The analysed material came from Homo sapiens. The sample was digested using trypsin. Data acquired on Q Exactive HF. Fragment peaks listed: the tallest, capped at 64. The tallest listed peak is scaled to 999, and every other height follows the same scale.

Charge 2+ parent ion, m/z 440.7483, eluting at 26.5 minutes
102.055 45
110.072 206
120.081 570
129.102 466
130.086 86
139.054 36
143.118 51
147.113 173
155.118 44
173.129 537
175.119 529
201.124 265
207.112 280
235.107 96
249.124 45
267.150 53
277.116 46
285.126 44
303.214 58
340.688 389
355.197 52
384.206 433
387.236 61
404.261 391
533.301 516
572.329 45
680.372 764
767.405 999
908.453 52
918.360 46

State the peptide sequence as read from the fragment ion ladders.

Precursor neutral mass is 879.482 Da (m/z 440.7483, charge state 2+).

Stepping through the y ions from the C-terminus, beginning from water plus a proton (19.018):
y1 175.119: +156.101 = R
y2 303.214: +128.095 = K
y3 404.261: +101.047 = T
y4 533.301: +129.040 = E
y5 680.372: +147.071 = F
y6 767.405: +87.033 = S
Final y -> MH+: 113.08 = L/I

With a calculated mass of 879.481 Da, LSFETKR is the matched peptide. Note that the steps do not separate L from I.

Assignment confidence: very strong
Peak annotations:
102.055: immonium E
120.081: immonium F
173.129: a2+
175.119: y1+
201.124: b2+
207.112: internal SF-CO
235.107: internal SF
249.124: internal FE-CO
277.116: internal FE
303.214: y2+
340.688: y5++
384.206: y6++
387.236: y3-NH3+
404.261: y3+
533.301: y4+
680.372: y5+
767.405: y6+